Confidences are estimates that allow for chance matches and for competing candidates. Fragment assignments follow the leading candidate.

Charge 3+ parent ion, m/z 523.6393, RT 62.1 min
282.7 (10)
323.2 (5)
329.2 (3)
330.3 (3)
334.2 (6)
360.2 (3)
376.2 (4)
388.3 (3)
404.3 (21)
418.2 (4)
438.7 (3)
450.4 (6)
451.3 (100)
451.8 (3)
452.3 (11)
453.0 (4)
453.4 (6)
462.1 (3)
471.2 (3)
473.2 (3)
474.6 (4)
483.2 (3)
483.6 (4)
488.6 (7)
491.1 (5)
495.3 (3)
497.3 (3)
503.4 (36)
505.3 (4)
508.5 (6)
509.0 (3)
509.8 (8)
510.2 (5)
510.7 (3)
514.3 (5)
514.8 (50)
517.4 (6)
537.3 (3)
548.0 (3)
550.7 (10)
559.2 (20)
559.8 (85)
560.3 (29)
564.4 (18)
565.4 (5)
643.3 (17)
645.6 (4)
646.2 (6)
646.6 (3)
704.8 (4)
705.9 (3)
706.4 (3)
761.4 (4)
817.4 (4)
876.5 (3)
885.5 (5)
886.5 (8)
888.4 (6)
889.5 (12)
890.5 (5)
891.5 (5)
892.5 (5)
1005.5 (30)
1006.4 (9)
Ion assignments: y(1) 451.3, y(2) 564.4, y(2)²⁺ 282.7, b(1) 418.2, b(2) 517.4, b(4) 761.4, b(5) 876.5, b(5)²⁺ 438.7, b(6) 1005.5, b(6)²⁺ 503.4, b(7)²⁺ 559.8, b(7)-H2O²⁺ 550.7, y(2) M+1 565.4, b(6) M+1 1006.4
Putative peptide: (tmtpro)-IVEDDEIK(tmtpro)
Confidence in the match: secure
PTMs: a TMTpro tag on the N-terminus and a TMTpro tag on K8; Elemental formula: C57[13C]14H119N11[15N]4O23; Monoisotopic mass: 1567.8954 Da; Precursor error: +0.4 ppm; Share of listed intensity explained: 48%; Cleavages seen: 6 of 7; Species: Streptomyces formicae; Precursor neutral mass: 1567.896 Da

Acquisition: Species of origin: Streptomyces formicae. Sample details: material: whole-cell biomass; medium: SFM agar; time: 5 days growth. Protease used: trypsin. The mass spectrometer used was Orbitrap Eclipse, with CID as the fragmentation method. Fragment m/z values are accurate only to about 0.5.